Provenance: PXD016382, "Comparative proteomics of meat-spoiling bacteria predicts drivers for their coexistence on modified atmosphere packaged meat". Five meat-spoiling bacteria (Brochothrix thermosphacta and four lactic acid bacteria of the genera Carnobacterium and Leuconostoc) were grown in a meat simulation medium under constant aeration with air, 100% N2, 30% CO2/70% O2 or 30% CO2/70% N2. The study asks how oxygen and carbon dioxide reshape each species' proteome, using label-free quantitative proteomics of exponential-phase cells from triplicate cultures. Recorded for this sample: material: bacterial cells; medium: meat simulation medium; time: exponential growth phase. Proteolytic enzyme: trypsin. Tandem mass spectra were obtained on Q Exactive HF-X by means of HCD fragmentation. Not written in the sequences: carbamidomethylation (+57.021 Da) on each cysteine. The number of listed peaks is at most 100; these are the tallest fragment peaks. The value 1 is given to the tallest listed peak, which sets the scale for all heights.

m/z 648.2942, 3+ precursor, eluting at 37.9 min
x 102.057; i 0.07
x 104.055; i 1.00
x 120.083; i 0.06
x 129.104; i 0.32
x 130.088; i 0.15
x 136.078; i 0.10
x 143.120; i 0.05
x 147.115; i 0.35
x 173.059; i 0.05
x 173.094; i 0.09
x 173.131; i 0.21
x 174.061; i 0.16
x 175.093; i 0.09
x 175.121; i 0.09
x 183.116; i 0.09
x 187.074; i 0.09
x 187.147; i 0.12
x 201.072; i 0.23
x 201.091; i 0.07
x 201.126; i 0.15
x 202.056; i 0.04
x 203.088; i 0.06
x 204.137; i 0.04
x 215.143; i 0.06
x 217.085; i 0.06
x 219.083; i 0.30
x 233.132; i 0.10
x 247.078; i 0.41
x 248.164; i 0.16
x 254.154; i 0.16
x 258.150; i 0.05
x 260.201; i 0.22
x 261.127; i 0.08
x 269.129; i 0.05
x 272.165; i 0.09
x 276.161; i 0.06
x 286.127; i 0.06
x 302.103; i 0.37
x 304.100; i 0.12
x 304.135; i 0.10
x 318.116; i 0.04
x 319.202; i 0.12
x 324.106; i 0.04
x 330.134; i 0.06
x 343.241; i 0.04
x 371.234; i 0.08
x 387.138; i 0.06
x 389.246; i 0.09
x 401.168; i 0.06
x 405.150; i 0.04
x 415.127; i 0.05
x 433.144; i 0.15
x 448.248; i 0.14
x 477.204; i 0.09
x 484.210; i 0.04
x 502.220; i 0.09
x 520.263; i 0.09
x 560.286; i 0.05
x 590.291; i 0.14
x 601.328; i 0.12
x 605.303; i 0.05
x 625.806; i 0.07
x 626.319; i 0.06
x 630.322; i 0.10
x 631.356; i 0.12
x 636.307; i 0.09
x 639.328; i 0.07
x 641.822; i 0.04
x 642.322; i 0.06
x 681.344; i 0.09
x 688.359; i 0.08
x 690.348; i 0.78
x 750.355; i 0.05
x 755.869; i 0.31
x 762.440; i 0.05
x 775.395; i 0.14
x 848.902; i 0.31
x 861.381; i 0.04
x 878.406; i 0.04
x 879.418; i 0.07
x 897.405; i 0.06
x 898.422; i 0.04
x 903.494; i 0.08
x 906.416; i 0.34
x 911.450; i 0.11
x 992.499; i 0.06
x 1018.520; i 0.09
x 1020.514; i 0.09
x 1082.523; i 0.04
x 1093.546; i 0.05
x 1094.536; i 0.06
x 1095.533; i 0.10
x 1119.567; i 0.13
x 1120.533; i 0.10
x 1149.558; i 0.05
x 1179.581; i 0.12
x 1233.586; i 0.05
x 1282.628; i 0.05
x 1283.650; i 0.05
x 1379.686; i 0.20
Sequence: MDGEMPYTDKSSPDEIK
Probability correct: 99%
Chemical formula: C81H127N19O32S2
Calculated mass: 1941.8336 Da
Error: +14.0 ppm
Intensity explained: 59%
Bond coverage: 15 of 16
Protein match: DNA-binding protein (BTBSAS_100025, A0A291BV87)
Species: Brochothrix thermosphacta
Observed mass: 1941.861 Da
Identified fragments: 102.057 (Imm-E); 104.055 (Imm-M); 129.104 (y_1-H2O); 130.088 (y_1-NH3); 136.078 (Imm-Y); 147.115 (y_1); 173.059 (DG internal); 187.074 (GE internal); 217.085 (TD internal); 219.083 (a_2); 233.132 (PY-CO internal); 247.078 (b_2); 260.201 (y_2); 261.127 (PY internal); 302.103 (DGE internal); 304.100 (b_3); 318.116 (GEM internal); 371.234 (y_3-H2O); 389.246 (y_3); 405.150 (a_4); 433.144 (b_4); 477.204 (PYTD internal); 560.286 (y_10^2); 601.328 (y_5); 605.303 (PYTDK internal); 641.822 (y_11^2); 642.322 (y_11^2 13C); 681.344 (y_12-H2O^2); 688.359 (y_6); 690.348 (y_12^2); 755.869 (y_13^2); 775.395 (y_7); 848.902 (y_15^2); 897.405 (y_16-H2O^2); 903.494 (y_8); 906.416 (y_16^2); 1018.520 (y_9); 1119.567 (y_10); 1282.628 (y_11); 1379.686 (y_12)